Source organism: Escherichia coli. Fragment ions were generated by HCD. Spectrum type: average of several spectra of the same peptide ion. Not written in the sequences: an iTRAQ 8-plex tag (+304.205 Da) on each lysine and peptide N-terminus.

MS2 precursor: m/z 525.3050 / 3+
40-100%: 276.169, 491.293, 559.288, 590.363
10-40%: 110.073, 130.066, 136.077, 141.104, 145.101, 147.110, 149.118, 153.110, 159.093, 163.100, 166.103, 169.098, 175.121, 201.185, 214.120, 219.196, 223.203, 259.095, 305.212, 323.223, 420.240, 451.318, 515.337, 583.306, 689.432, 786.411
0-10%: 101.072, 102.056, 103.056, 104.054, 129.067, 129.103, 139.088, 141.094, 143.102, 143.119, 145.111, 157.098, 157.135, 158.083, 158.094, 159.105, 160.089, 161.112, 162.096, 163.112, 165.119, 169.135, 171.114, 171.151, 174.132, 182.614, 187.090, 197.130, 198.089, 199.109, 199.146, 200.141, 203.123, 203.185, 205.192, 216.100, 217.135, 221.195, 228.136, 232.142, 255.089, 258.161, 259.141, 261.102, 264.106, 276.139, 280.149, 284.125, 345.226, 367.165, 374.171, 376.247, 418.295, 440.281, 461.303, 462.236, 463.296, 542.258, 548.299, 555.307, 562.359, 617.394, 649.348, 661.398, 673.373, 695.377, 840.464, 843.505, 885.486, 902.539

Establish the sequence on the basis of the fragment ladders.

For the precursor at m/z 525.3050 in charge state 3+, the neutral mass is 1572.893 Da.

Starting from water plus a proton (19.018), the y series reads from the C-terminus:
y1 175.121: +156.103 = R
y2 276.169: +101.048 = T
y ion 462.236: +186.067 = tentatively W, or A + D, or E + G, order unknown
y ion 559.288: +97.052 = P
y ion 786.411: +227.123 = tentatively A + R, or L/I + N, or Q + V, order unknown
y ion 885.486: +99.075 = V
Mass difference, last y ion to MH+: 688.41 = a gap, not read here

b series, read from the N-terminus, starting from a proton (1.007):
b1 491.293: +490.286 = W with the terminal +304.21
b2 590.363: +99.070 = V
b3 689.432: +99.069 = V
b5 902.539: +213.107 = tentatively G + R, or N + V, order unknown

From b 902.539, y 786.411 and the neutral mass: 114.04 = N
From b 902.539, y 559.288 and the neutral mass: 113.08 = L/I

Together the steps give WVVVNLP<186.067>TR, with each open stretch written as its mass. Read L as L or I.

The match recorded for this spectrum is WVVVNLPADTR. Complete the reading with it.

AD accounts for the 186.067 gap (calc. 186.064).
The peptide's calculated mass is 1572.893 Da.

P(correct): 99%
Explained peaks: y1-NH3 at 158.094, Imm-W at 159.093, y1 at 175.121, y2-H2O at 258.161, y2-NH3 at 259.141, y2 at 276.169, y5^2 at 280.149, PAD internal at 284.125, cleaved tag at 305.212, y3-NH3 at 374.171, y4 at 462.236, a1 at 463.296, b1 at 491.293, y5-NH3 at 542.258, y5 at 559.288, a2 at 562.359, b2 at 590.363, b3 at 689.432, y7 at 786.411, y8 at 885.486, b5 at 902.539